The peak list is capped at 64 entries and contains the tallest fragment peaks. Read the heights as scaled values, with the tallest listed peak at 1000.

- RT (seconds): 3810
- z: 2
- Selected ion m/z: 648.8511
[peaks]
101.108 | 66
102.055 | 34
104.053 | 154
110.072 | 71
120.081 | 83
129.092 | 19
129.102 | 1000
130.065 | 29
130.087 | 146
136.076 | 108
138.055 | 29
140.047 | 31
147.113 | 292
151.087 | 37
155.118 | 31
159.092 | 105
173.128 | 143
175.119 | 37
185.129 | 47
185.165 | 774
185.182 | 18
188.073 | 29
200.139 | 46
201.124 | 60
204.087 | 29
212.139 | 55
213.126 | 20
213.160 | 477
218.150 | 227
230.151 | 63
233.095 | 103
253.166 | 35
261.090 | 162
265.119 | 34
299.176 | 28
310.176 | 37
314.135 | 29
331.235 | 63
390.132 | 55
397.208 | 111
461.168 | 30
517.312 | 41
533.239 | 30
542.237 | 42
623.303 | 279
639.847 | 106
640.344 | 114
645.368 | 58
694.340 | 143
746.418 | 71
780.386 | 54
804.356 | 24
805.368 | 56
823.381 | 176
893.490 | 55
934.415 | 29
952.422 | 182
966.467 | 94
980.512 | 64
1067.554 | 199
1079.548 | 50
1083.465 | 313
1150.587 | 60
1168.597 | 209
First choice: KTSSFTGAWLAK
Conf.: secure, 99%
Elemental formula: C60H93N15O17; Precursor error: +0.2 ppm; Cleavages seen: 10 of 11; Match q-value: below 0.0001
Ion assignments: 129.102 is y1-H2O | 147.113 is y1 | 218.150 is y2 | 1168.597 is y11 | 1067.554 is y10 | 130.087 is y1-NH3 | 640.344 is p-H2O(2+) 13C | 639.847 is p-H2O(2+) | 159.092 is Imm-W | 966.467 is b9 | 120.081 is Imm-F | 746.418 is y7 | 101.108 is a1 | 980.512 is y9 | 331.235 is y3 | 230.151 is b2 | 1150.587 is b11 | 201.124 is y2-NH3 | 645.368 is y6 | 212.139 is b2-H2O | 893.490 is y8 | 780.386 is b8 | 1079.548 is b10 | 200.139 is y2-H2O | 517.312 is y4

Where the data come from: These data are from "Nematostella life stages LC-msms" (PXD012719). Species: Nematostella vectensis. Digestion protease: trypsin. MS instrument: Q Exactive | fragmentation: HCD.